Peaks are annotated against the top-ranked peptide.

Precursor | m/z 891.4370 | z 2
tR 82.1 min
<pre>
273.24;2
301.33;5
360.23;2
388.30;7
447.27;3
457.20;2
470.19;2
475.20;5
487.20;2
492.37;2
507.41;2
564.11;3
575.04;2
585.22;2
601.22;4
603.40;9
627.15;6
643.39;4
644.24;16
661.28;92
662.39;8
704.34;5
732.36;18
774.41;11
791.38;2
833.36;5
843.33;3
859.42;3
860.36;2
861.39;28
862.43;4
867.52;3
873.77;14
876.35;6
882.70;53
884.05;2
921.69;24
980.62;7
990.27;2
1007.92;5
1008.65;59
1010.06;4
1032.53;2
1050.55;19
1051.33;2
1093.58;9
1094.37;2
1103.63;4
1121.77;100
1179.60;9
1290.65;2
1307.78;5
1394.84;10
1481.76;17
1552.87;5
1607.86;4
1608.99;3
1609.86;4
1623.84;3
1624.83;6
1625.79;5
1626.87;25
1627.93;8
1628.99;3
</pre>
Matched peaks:
273.24,a1
301.33,b1
360.23,a2
388.30,b2
447.27,a3
475.20,b3
507.41,y4
603.40,b4
643.39,y6-H2O
644.24,y6-NH3
661.28,y6
662.39,y6 M+1
704.34,a5
732.36,b5
774.41,y7
833.36,a6
843.33,b6-H2O
861.39,b6
862.43,b6 M+1
882.70,p-H2O^2
921.69,y8
980.62,a7
1008.65,b7
1032.53,y9-H2O
1050.55,y9
1093.58,a8
1103.63,b8-H2O
1121.77,b8
1179.60,y10
1290.65,y11-NH3
1307.78,y11
1394.84,y12
1481.76,y13
1607.86,b13
1608.99,b13 M+1
Peptide: (tmt)-ASSQEEFIPGSMNR 0.99
Modifications: a TMT 6/10/11-plex tag on the N-terminus; Formula: C72[13C]4H121N20[15N]O26S; Protein match: Auxin transport protein BIG (PAPYR_8637, A0ABQ8UET3); Residues: 2641-2654; Organism: Paratrimastix pyriformis

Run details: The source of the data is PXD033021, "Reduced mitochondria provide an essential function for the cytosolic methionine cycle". The sample was taken from Paratrimastix pyriformis. Sample conditions: material: cells; tmt channels: differential centrifugation subcellular fractions (LOPIT). Cleaved with trypsin. The spectra come from Orbitrap Fusion, and fragmentation was by CID. Fragment masses are of low resolution, good to about 0.5 m/z.